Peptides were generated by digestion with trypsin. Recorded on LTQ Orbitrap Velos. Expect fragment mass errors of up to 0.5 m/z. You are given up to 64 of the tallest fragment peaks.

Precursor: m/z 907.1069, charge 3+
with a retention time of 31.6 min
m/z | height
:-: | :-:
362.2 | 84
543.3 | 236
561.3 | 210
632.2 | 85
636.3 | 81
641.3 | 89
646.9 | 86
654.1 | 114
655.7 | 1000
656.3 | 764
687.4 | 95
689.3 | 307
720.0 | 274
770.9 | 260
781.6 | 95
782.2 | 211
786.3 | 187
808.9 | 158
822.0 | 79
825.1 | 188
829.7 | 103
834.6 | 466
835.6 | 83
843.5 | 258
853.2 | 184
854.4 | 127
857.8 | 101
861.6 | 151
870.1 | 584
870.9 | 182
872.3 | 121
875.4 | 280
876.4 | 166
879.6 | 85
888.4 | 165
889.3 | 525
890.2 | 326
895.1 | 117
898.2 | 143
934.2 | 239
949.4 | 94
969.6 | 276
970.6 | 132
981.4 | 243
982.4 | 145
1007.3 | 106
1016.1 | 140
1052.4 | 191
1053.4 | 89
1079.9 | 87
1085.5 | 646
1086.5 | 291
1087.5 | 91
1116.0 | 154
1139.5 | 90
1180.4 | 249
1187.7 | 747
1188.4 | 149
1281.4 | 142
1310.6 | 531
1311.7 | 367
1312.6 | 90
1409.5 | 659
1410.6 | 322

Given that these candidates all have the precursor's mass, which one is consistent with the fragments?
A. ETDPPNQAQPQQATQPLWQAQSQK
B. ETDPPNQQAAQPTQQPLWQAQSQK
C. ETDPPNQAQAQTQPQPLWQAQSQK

Choose C, ETDPPNQAQAQTQPQPLWQAQSQK. How many b and y ions does each candidate match? 15 for A, 17 for B and 24 for C.

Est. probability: 0.99
Explained peaks:
362.2: y3
561.3: y5
632.2: b12-H2O++
636.3: b6-H2O
641.3: b12++
654.1: b6
655.7: y11++
689.3: y6
720.0: y12++
770.9: y13++
782.2: b7
808.9: b15-H2O++
834.6: y14++
853.2: b8
854.4: b8 isotope
870.1: y15++
875.4: y7
876.4: y7 isotope
934.2: y16++
969.6: y17++
981.4: b9
982.4: b9 isotope
1016.1: b18++
1052.4: b10
1053.4: b10 isotope
1079.9: b19++
1085.5: y9
1086.5: y9 isotope
1139.5: y20++
1180.4: b11
1187.7: y21++
1281.4: b12
1310.6: y11
1311.7: y11 isotope
1409.5: b13
1410.6: b13 isotope